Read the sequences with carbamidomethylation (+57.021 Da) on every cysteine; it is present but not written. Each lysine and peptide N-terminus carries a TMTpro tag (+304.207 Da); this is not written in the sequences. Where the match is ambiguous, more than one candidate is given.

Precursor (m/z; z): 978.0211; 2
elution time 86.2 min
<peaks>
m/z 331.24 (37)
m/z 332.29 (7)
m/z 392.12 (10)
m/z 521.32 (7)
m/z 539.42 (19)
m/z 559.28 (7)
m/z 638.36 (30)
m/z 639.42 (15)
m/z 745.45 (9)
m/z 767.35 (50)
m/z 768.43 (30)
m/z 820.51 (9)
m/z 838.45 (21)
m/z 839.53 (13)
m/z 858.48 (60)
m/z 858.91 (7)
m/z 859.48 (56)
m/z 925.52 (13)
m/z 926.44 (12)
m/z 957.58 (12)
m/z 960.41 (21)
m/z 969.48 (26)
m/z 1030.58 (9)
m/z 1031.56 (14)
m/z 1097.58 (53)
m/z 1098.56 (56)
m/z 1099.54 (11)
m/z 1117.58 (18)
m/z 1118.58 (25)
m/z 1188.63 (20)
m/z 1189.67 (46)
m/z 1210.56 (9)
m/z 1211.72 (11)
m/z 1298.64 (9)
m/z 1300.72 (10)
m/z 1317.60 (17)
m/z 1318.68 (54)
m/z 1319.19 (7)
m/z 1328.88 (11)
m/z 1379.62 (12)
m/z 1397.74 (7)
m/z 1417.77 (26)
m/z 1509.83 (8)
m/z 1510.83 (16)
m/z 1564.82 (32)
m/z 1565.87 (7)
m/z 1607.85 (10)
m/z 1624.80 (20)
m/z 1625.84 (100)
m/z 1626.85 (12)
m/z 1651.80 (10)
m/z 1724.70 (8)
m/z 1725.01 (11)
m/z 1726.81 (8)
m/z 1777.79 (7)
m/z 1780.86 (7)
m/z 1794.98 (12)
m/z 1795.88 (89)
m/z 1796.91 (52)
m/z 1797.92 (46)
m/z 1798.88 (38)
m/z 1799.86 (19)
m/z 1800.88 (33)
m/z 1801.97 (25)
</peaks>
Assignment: SFVEASGDLSVLDVGR
Reliability: 99%
Alternative assignments: none
Modifications: only the fixed ones; Elemental formula: C79[13C]7H140N20[15N]2O29; Explained intensity: 34%; Cleavages seen: 12 of 15; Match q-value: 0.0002; Precursor neutral mass: 1954.028 Da; Stretches of unproven order: G7-D8, S10-V11, V14-G15
Fragment ions: 331.24 y_3, 392.12 b_1, 521.32 b_2-H2O, 539.42 b_2, 559.28 y_5, 638.36 b_3, 639.42 b_3 13C, 745.45 y_7, 767.35 b_4, 768.43 b_4 13C, 820.51 b_5-H2O, 838.45 b_5, 839.53 b_5 13C, 858.48 y_8, 925.52 b_6, 1030.58 y_10, 1097.58 b_8, 1117.58 y_11, 1188.63 y_12, 1210.56 b_9, 1300.72 y_13-NH3, 1317.60 y_13, 1509.83 b_12, 1624.80 b_13, 1780.86 b_15

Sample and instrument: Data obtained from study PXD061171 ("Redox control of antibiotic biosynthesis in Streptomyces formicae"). The sample comes from Streptomyces formicae. Recorded for this sample: material: whole-cell biomass; medium: SFM agar; time: 5 days growth. Proteolysis: trypsin. Recorded with CID fragmentation (instrument: Orbitrap Eclipse). Fragment tolerance: 0.5 m/z.